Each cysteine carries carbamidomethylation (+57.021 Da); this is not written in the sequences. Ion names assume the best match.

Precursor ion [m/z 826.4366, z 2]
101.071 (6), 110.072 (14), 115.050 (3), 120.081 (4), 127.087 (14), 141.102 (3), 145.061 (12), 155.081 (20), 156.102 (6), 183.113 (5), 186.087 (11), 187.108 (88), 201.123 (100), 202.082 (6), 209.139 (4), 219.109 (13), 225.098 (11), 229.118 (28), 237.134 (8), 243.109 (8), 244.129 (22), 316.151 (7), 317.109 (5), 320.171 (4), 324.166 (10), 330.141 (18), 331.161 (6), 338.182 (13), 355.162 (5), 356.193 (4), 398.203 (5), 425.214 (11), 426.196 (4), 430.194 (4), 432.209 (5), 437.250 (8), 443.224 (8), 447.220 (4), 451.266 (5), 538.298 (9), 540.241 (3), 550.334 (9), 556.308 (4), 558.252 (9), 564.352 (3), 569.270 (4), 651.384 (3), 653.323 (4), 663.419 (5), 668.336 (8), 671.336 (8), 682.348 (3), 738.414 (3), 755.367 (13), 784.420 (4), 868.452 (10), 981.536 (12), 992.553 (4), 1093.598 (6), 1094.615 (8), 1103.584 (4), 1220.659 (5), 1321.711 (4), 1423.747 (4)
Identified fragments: y2 (187.108), y3 (244.129), y4 (331.161), y5 (432.209), y7 (668.336), y8 (755.367), y9 (868.452), y10 (981.536), y11 (1094.615), y15 (1423.747), b2 (229.118), b3 (316.151), b5 (430.194), b6 (558.252), b7 (671.336), b8 (784.420), b12 (1220.659), b13 (1321.711), b4-H2O (355.162), b6-H2O (540.241), b7-H2O (653.323), b11-H2O (1103.584), a2 (201.123), int(GG) (115.050), int(GP-CO) (127.087), int(SG) (145.061), int(GP) (155.081), int(GQ) (186.087), int(SGG) (202.082), int(HV-CO) (209.139), int(SH) (225.098), int(HV) (237.134), int(GGQ) (243.109), int(LSH-H2O) (320.171), int(SHV) (324.166), int(SGGQ) (330.141), int(LSH) (338.182), int(GGQL) (356.193), int(SHVT) (425.214), int(LSHV) (437.250), int(LLSH) (451.266), Q immonium (101.071), H immonium (110.072)
Sequence: DISGGQLLLSHVTSGPA
Probability: 99%
Mods: none
Elemental formula: C71H118N20O25
Calculated mass: 1650.8577 Da
Matched intensity: 83%
Bond coverage: 12 of 16
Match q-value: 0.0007
Measured neutral mass: 1650.859 Da
Order not fixed by the main ion series: D1-I2, H11-V12, P16-A17

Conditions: Material from Synechococcus elongatus PCC 7942 = FACHB-805 was analysed. Experimental condition: strain: PCC 7942; material: isolated thylakoid membranes; genotype: wild type; medium: BG11; treatment: growth light (40 µmol photons m-2 s-1); time: 14 days. Protease for the digest: trypsin. Run on Q Exactive.